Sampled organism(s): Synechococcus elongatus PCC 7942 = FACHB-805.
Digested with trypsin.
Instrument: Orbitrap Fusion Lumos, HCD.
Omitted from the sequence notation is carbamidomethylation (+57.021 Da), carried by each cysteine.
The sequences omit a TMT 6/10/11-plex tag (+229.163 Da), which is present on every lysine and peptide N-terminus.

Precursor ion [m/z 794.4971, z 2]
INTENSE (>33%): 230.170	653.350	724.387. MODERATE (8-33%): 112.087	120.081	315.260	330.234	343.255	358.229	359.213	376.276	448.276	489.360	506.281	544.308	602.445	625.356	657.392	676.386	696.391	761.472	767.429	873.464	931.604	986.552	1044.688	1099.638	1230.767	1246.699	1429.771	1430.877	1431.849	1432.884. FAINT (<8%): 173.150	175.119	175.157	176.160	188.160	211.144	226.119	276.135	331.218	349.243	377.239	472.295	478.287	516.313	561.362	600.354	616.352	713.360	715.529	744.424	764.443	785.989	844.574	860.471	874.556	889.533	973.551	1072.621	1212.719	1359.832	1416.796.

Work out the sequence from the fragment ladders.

Precursor m/z 794.4971, charge 2+, neutral mass 1586.980 Da.

y ions, from the C-terminus, starting at water plus a proton (19.018):
y1 376.276: +357.258 = K(+229.16)
y2 489.360: +113.084 = L/I
y3 602.445: +113.085 = L/I
y4 715.529: +113.084 = L/I
y5 844.574: +129.045 = E
y6 931.604: +87.030 = S
y7 1044.688: +113.084 = L/I
y8 1230.767: +186.079 = W
End of the y ladder to MH+: 357.22 = Q with the terminal +229.16

b series, read from the N-terminus, starting from a proton (1.007):
b1 358.229: +357.222 = Q with the terminal +229.16
b2 544.308: +186.079 = W
b3 657.392: +113.084 = L/I
b4 744.424: +87.032 = S
b5 873.464: +129.040 = E
b6 986.552: +113.088 = L/I
b7 1099.638: +113.086 = L/I
b8 1212.719: +113.081 = L/I
What remains between the final b ion and the whole peptide (MH+, less water)? 357.26 = K(+229.16)

With a calculated mass of 1586.980 Da, QWLSELLLK is the matched peptide. The ladders do not distinguish L from I.

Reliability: 99%
Fragment assignments:
m/z 230.17: cleaved tag
m/z 330.23: a1
m/z 358.23: b1
m/z 376.28: y1
m/z 489.36: y2
m/z 516.31: a2
m/z 544.31: b2
m/z 602.45: y3
m/z 657.39: b3
m/z 715.53: y4
m/z 744.42: b4
m/z 785.99: precursor-NH3++
m/z 844.57: y5
m/z 873.46: b5
m/z 931.60: y6
m/z 986.55: b6
m/z 1044.69: y7
m/z 1099.64: b7
m/z 1212.72: b8
m/z 1230.77: y8